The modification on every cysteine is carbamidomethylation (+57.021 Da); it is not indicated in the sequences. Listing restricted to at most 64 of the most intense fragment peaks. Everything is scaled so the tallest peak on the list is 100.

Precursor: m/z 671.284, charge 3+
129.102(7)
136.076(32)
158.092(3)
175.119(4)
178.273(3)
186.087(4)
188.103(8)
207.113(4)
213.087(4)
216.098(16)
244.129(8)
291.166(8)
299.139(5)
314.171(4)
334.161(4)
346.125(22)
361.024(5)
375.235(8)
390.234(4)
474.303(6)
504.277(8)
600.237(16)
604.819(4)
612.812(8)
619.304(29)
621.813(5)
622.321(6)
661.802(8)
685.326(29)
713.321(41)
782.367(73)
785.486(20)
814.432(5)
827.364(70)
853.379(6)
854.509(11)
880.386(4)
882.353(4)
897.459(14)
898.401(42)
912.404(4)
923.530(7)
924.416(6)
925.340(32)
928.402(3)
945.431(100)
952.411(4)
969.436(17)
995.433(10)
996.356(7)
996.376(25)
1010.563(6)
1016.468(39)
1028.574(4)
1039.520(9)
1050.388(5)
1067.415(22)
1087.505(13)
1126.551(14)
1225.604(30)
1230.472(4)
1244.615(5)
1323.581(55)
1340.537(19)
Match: RGSDDS(+79.97)INAAYYDNVGSK [85%]; or RGS(+79.97)DDSINAAYYDNVGSK [10%]
Positional isomers that this scan does not fully resolve.
Formula: C80H123N24O35P
Monoisotopic mass: 2010.8320 Da
Matched intensity: 61%
Bonds covered: 8 of 17
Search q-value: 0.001
Protein: Uncharacterized protein (A0A913Y8P7)
Taxon: Exaiptasia diaphana
Neutral mass: 2010.830 Da
Order taken from the database: R1-N8, G16-K18
Fragment matches (first sequence):
129.102(7) [y1-18]
136.076(32) [Y immonium]
158.092(3) [int. NA-28]
175.119(4) [unassigned]
178.273(3) [unassigned]
186.087(4) [int. NA]
188.103(8) [unassigned]
207.113(4) [unassigned]
213.087(4) [unassigned]
216.098(16) [unassigned]
244.129(8) [y5-17^2]
291.166(8) [y3]
299.139(5) [unassigned]
314.171(4) [unassigned]
334.161(4) [unassigned]
346.125(22) [unassigned]
361.024(5) [unassigned]
375.235(8) [unassigned]
390.234(4) [y4]
474.303(6) [unassigned]
504.277(8) [y5]
600.237(16) [b6-98]
604.819(4) [unassigned]
612.812(8) [unassigned]
619.304(29) [y6]
621.813(5) [unassigned]
622.321(6) [unassigned]
661.802(8) [unassigned]
685.326(29) [unassigned]
713.321(41) [b7-98]
782.367(73) [y7]
785.486(20) [unassigned]
814.432(5) [unassigned]
827.364(70) [b8-98]
853.379(6) [unassigned]
854.509(11) [unassigned]
880.386(4) [unassigned]
882.353(4) [unassigned]
897.459(14) [unassigned]
898.401(42) [b9-98]
912.404(4) [unassigned]
923.530(7) [unassigned]
924.416(6) [unassigned]
925.340(32) [b8]
928.402(3) [y8-17]
945.431(100) [y8]
952.411(4) [unassigned]
969.436(17) [b10-98]
995.433(10) [unassigned]
996.356(7) [unassigned]
996.376(25) [b9]
1010.563(6) [unassigned]
1016.468(39) [y9]
1028.574(4) [unassigned]
1039.520(9) [unassigned]
1050.388(5) [b10-17]
1067.415(22) [b10]
1087.505(13) [y10]
1126.551(14) [unassigned]
1225.604(30) [unassigned]
1230.472(4) [b11]
1244.615(5) [unassigned]
1323.581(55) [unassigned]
1340.537(19) [unassigned]

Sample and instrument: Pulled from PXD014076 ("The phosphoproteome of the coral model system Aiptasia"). The sample originates from Exaiptasia diaphana. The sample: material: whole anemones; extract: TiO2 phosphopeptide enrichment after high pH fractionation. Peptides were generated by digestion with trypsin. Where isotope peaks gave a fragment's charge, it was converted to its singly charged m/z.